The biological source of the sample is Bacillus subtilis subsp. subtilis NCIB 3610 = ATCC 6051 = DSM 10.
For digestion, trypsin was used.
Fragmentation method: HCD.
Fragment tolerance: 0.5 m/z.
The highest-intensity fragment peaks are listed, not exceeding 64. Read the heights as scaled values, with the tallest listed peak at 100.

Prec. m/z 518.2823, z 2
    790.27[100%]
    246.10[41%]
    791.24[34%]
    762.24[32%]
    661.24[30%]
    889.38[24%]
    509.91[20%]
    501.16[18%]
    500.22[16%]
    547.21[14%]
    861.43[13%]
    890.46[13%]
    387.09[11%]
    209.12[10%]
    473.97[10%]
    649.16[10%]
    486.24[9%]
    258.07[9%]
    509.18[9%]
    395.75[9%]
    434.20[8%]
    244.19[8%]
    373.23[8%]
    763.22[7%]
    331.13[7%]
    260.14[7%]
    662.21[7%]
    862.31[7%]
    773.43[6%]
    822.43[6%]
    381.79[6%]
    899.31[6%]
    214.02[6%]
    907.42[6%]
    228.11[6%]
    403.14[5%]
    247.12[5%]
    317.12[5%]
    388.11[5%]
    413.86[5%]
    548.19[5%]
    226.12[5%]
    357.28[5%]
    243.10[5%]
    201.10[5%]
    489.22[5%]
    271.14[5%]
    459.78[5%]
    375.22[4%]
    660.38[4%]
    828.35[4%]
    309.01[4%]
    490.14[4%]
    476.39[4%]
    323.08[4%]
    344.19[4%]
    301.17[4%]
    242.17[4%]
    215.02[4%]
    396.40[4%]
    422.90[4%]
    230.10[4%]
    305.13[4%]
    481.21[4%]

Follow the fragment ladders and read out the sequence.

The precursor's neutral mass is 1034.550 Da, given m/z 518.2823 and charge 2+.

Take water plus a proton (19.018) as the start and read the y series from the C-terminus:
y2 246.10: +227.08 = a gap (could be A + R, or K/Q + V, or L/I + N, in either order)
y3 375.22: +129.12 = E
y4 489.22: +114.00 = N
y ion 822.43: +333.21 = a gap (could be F + W, or M(+15.99) + W, in either order)
Final y -> MH+: 213.13 = a gap (could be G + R, or N + V, in either order)

The b ladder begins at 1.007 (a proton) and is read from the N-terminus:
b2 214.02: +213.01 = a gap (could be G + R, or N + V, in either order)
b3 271.14: +57.12 = G
b4 434.20: +163.06 = Y
b5 547.21: +113.01 = L/I
b6 661.24: +114.03 = N
b7 790.27: +129.03 = E
b8 889.38: +99.11 = V
Interval from the last b ion to the full peptide (MH+ less H2O): 128.17 = K/Q

Reading, N- to C-terminus: (213.01 Da)GYLNEV(K/Q) (unresolved stretches are given as masses). Any L could be I.

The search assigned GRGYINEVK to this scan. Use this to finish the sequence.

213.01: GR, 213.123 by calculation
The peptide's calculated mass is 1034.551 Da.

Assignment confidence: firm
Marked peaks:
| m/z | ion |
|---|---|
| 214.02 | b2 |
| 228.11 | y2-18 |
| 243.10 | a3 |
| 246.10 | y2 |
| 271.14 | b3 |
| 375.22 | y3 |
| 395.75 | b7^2+ |
| 434.20 | b4 |
| 489.22 | y4 |
| 509.18 | precursor-18^2+ |
| 547.21 | b5 |
| 548.19 | b5 13C |
| 661.24 | b6 |
| 662.21 | b6 13C |
| 790.27 | b7 |
| 791.24 | b7 13C |
| 822.43 | y7 |
| 861.43 | a8 |
| 889.38 | b8 |
| 890.46 | b8 13C |